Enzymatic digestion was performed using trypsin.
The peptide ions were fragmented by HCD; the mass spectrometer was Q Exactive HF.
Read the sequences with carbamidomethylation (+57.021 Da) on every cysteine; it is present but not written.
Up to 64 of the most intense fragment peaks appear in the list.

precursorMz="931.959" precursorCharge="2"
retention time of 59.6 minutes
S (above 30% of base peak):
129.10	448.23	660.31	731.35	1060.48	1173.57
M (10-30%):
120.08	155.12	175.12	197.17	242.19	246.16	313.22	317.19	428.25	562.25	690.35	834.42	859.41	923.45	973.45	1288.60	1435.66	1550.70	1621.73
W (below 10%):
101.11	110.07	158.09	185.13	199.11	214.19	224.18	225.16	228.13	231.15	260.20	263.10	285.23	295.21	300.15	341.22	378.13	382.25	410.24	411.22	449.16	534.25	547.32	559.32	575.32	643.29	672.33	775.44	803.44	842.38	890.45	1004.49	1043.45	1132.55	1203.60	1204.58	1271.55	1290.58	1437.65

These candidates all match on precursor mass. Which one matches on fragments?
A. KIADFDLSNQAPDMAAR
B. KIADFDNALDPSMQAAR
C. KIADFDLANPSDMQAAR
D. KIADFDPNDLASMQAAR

KIADFDLSNQAPDMAAR, candidate A.

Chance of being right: 99%
Assignments: 101.11 a1; 120.08 Imm-F; 158.09 y1-NH3; 175.12 y1; 185.13 IA internal; 214.19 a2; 224.18 b2-H2O; 225.16 b2-NH3; 242.19 b2; 246.16 y2; 263.10 DF internal; 285.23 a3; 295.21 b3-H2O; 300.15 IAD internal; 313.22 b3; 317.19 y3; 378.13 DFD internal; 410.24 b4-H2O; 411.22 b4-NH3; 428.25 b4; 448.23 y4; 547.32 a5; 575.32 b5; 643.29 y6-NH3; 660.31 y6; 672.33 b6-H2O; 690.35 b6; 731.35 y7; 842.38 y8-NH3; 859.41 y8; 923.45 precursor-NH3++; 973.45 y9; 1043.45 y10-NH3; 1060.48 y10; 1173.57 y11; 1203.60 b11; 1288.60 y12; 1435.66 y13; 1550.70 y14; 1621.73 y15